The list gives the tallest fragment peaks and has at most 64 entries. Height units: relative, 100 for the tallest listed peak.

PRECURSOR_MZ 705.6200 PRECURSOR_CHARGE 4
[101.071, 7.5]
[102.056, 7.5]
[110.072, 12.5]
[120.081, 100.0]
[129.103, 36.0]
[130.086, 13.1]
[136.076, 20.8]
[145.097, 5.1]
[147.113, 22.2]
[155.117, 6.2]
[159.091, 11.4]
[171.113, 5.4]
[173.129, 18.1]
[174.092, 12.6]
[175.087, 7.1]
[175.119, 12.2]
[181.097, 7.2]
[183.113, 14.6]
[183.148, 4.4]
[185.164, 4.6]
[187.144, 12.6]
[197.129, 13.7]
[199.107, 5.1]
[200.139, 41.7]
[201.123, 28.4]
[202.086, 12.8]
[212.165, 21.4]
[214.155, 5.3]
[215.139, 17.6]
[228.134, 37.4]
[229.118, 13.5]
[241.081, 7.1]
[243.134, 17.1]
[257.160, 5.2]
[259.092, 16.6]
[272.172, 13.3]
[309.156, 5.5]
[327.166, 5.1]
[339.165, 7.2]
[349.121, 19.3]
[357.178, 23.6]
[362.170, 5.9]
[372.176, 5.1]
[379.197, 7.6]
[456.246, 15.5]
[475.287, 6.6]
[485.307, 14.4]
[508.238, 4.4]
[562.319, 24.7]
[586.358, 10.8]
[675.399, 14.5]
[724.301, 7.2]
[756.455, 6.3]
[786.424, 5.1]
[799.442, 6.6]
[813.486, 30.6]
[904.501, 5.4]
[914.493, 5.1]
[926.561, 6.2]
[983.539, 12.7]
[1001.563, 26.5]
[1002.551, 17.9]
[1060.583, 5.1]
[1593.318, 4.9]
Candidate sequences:
- NLEVLNFFNNQIEELPTQISSLQK with an M+1 precursor - speculative, 35%
- NLEVLN[Deamidated]FFNNQIEELPTQISSLQK - speculative, 15%
- NLEVLNFFN[Deamidated]NQIEELPTQISSLQK - speculative, 15%
- NLEVLNFFNN[Deamidated]QIEELPTQISSLQK - speculative, 15%
Matched peaks, taking the likeliest candidate: {"Q immonium": 101.071, "E immonium": 102.056, "F immonium": 120.081, "y1-H2O+": 129.103, "y1-NH3+": 130.086, "y1+": 147.113, "a2+": 200.139, "b2+": 228.134, "y2-H2O+": 257.160, "int. PTQ-H2O": 309.156, "int. PTQ": 327.166, "b3-H2O+": 339.165, "b3+": 357.178, "int. IEE": 372.176, "b4+": 456.246, "y4+": 475.287, "y5+": 562.319, "y6+": 675.399, "y8+": 904.501, "y9+": 1001.563}

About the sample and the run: The origin of the sample is Homo sapiens. Experimental condition: material: primary fibroblasts; treatment: interleukin 1-beta; extract: cytoplasmic fraction; method: Q Exactive, data-dependent, label-free. The proteins were cleaved with trypsin. Fragmentation by HCD.